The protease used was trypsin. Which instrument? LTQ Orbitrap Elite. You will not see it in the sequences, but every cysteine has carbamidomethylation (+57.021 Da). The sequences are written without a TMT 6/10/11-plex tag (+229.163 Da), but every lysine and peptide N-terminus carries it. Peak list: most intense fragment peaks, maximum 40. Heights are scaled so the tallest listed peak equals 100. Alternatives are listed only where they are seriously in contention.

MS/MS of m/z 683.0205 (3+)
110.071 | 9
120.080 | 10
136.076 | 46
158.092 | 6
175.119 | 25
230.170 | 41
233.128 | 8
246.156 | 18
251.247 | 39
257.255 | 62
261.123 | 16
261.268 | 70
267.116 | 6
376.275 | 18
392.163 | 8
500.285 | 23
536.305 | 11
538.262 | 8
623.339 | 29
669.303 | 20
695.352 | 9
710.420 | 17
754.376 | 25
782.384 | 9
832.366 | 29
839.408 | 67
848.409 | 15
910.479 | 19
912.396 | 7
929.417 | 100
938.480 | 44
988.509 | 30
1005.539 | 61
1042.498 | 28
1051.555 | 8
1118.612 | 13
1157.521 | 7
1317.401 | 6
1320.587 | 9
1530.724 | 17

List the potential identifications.
MRPLYDIPYMYEAR [90%]

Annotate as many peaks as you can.
y1 175.119
y2 246.156
y4 538.262
y5 669.303
y6 832.366
y7 929.417
y8 1042.498
y9 1157.521
y10 1320.587
y12 1530.724
b6 1005.539
b7 1118.612
y1-NH3 158.092
y4-NH3++ 261.123
y7-NH3 912.396
b2-NH3 500.285
b4-NH3 710.420
b6-NH3 988.509
internal PYM 392.163
imm. Y 136.076
cleaved tag 230.170